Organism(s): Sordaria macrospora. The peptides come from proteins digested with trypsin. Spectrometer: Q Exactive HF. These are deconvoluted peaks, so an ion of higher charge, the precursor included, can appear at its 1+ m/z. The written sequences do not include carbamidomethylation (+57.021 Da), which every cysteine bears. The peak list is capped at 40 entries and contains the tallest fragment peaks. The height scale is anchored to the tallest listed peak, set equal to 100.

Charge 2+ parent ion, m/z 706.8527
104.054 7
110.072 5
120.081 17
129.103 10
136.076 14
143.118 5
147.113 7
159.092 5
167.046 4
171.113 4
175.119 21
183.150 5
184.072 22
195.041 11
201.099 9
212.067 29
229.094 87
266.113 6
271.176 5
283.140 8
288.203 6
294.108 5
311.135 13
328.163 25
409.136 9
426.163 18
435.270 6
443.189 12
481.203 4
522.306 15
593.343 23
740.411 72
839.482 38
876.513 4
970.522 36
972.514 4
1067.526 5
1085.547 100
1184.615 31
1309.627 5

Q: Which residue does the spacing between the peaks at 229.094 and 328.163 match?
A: Gap of 99.069 observed, consistent with residue mass 99.068 for valine (V).

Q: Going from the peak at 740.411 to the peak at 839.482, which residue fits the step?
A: Gap 99.071: valine (V), residue mass 99.068.

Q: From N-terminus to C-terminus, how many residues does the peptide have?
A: Residues: 12.

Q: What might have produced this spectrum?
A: NNVDMVFASFIR
Confidence: high

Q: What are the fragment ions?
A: 104.054 -> M immonium; 120.081 -> F immonium; 175.119 -> y1; 201.099 -> a2; 212.067 -> b2-NH3; 229.094 -> b2; 271.176 -> y2-NH3; 288.203 -> y2; 311.135 -> b3-NH3; 328.163 -> b3; 426.163 -> b4-NH3; 435.270 -> y3; 443.189 -> b4; 522.306 -> y4; 593.343 -> y5; 740.411 -> y6; 839.482 -> y7; 970.522 -> y8; 1085.547 -> y9; 1184.615 -> y10